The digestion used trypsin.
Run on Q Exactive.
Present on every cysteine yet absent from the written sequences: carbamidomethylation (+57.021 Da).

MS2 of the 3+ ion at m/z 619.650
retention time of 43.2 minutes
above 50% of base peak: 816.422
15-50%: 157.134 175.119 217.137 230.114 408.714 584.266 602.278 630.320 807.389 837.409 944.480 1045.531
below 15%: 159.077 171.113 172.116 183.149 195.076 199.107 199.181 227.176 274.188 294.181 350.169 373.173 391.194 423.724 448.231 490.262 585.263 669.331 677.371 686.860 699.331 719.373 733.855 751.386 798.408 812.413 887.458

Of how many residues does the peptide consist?
Peptide length = 18 residues.

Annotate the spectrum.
[(159.077, "internal TG"), (171.113, "internal GL"), (175.119, "y(1)"), (199.107, "internal PT"), (230.114, "b(2)"), (373.173, "internal SGLD"), (391.194, "y(3)"), (408.714, "y(7)²⁺"), (490.262, "y(4)"), (584.266, "b(6)-H2O"), (602.278, "b(6)"), (699.331, "b(7)"), (719.373, "y(6)"), (798.408, "y(7)-H2O"), (812.413, "b(8)"), (816.422, "y(7)"), (887.458, "y(8)"), (944.480, "y(9)"), (1045.531, "y(10)")]

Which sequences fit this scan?
1) TQSGLDPLTGAPTQVTDR (prob. 0.99)

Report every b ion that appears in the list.
b2, b6, b7 and b8.